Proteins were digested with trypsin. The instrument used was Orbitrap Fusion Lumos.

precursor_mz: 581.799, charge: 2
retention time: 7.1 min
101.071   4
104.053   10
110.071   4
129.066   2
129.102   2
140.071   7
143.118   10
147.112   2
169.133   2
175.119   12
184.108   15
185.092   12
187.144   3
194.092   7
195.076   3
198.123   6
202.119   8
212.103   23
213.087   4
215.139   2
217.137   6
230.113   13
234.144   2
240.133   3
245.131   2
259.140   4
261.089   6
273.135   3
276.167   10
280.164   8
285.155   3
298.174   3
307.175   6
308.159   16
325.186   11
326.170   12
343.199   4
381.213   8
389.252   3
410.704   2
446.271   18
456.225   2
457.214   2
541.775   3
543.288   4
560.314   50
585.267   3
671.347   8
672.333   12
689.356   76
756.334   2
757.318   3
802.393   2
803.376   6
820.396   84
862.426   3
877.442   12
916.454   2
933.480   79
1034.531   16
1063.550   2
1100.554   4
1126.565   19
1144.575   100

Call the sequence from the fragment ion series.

At charge 2+, a precursor m/z of 581.799 gives a neutral mass of 1161.583 Da.

y ladder (C-terminus first), start = water + proton (19.018):
y1 175.119: +156.101 = R
y2 276.167: +101.048 = T
y3 389.252: +113.085 = L/I
y4 446.271: +57.019 = G
y5 560.314: +114.043 = N
y6 689.356: +129.042 = E
y7 820.396: +131.040 = M
y8 933.480: +113.084 = L/I
y9 1034.531: +101.051 = T
MH+ - last y ion: 128.06 = Q

Take a proton (1.007) as the start and read the b series from the N-terminus:
b2 230.113: +229.106 = a gap that fits Q + T (order open)
b3 343.199: +113.086 = L/I

So the match is QTLMENGITR, and its mass works out to 1161.581 Da. The ladders do not distinguish L from I.

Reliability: 99%
Peak identities:
  101.071 a1
  104.053 imm. M
  175.119 y1
  187.144 int TL-CO
  202.119 a2
  212.103 b2-H2O
  213.087 b2-NH3
  215.139 int TL
  217.137 int LM-CO
  230.113 b2
  245.131 int LM
  259.140 y2-NH3
  261.089 int ME
  276.167 y2
  285.155 int NGI
  325.186 b3-H2O
  326.170 b3-NH3
  343.199 b3
  389.252 y3
  410.704 y7(2+)
  446.271 y4
  456.225 b4-H2O
  457.214 b4-NH3
  543.288 y5-NH3
  560.314 y5
  585.267 b5-H2O
  671.347 y6-H2O
  672.333 y6-NH3
  689.356 y6
  756.334 b7-H2O
  757.318 b7-NH3
  802.393 y7-H2O
  803.376 y7-NH3
  820.396 y7
  916.454 y8-NH3
  933.480 y8
  1034.531 y9